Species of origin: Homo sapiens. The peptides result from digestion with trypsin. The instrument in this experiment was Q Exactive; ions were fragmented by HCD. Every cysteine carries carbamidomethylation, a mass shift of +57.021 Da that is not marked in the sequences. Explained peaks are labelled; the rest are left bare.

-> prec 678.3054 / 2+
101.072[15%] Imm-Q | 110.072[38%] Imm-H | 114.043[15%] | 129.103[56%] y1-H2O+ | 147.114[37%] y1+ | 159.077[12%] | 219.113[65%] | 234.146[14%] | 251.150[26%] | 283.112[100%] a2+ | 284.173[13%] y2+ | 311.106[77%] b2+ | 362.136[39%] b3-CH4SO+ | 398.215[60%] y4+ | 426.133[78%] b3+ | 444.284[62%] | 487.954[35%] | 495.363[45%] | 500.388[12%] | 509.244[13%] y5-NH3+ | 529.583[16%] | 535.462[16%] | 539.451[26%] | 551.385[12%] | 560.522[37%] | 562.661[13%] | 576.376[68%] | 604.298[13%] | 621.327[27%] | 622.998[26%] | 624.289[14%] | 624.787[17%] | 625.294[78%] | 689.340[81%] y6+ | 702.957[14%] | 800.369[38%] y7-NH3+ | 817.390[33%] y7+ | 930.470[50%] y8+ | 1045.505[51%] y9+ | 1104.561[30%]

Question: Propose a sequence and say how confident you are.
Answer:
1) M[+15.9949]YDLQYQGGHK (prob. 0.99)

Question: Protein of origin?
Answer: E3 SUMO-protein ligase CBX4 (CBX4, O00257), residues 168 to 178.